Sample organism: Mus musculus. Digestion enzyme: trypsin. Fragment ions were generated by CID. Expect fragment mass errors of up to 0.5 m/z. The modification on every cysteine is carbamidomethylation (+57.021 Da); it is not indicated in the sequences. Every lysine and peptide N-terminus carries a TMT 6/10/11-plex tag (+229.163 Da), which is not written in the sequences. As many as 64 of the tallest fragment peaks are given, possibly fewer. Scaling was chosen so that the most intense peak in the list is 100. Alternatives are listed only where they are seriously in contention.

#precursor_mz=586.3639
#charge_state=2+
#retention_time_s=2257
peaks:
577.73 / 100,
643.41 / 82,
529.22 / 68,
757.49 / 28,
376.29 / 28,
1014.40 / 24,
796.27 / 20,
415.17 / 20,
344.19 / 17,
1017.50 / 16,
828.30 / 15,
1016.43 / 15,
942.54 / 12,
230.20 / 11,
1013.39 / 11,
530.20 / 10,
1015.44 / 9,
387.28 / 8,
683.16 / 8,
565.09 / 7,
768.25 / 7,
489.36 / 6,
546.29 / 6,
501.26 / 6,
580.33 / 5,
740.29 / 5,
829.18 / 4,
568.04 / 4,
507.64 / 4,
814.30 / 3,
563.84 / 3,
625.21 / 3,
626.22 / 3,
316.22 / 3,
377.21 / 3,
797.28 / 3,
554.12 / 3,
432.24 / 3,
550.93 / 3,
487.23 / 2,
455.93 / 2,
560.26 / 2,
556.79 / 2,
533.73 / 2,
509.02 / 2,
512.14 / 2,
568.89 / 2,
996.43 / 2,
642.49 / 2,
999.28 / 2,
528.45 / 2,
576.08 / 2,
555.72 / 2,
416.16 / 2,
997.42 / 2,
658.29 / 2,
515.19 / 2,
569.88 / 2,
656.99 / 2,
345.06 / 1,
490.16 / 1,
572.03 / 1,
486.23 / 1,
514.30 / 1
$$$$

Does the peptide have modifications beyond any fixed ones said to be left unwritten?
No modifications to list.

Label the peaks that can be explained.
{"376.29": "y1", "489.36": "y2", "546.29": "y3", "643.41": "y4", "757.49": "y5", "828.30": "y6", "344.19": "b1", "415.17": "b2", "529.22": "b3", "683.16": "b5", "796.27": "b6", "740.29": "y5-NH3", "512.14": "b3-NH3", "316.22": "a1", "387.28": "a2", "501.26": "a3", "577.73": "p-H2O++", "377.21": "y1 isotope", "416.16": "b2 isotope", "490.16": "y2 isotope", "530.20": "b3 isotope", "797.28": "b6 isotope", "829.18": "y6 isotope"}

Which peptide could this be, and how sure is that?
NANPGIK 99%

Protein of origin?
Amyloid beta precursor protein binding family B member 1 (Apbb1, Q9QXJ1), residues 362 to 368.

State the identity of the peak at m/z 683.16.
m/z 683.16 represents b5, namely the first 5 residues (NANPG), charge 1+.

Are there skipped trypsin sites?
No missed cleavages.

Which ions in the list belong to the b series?
b1, b2, b3, b5 and b6.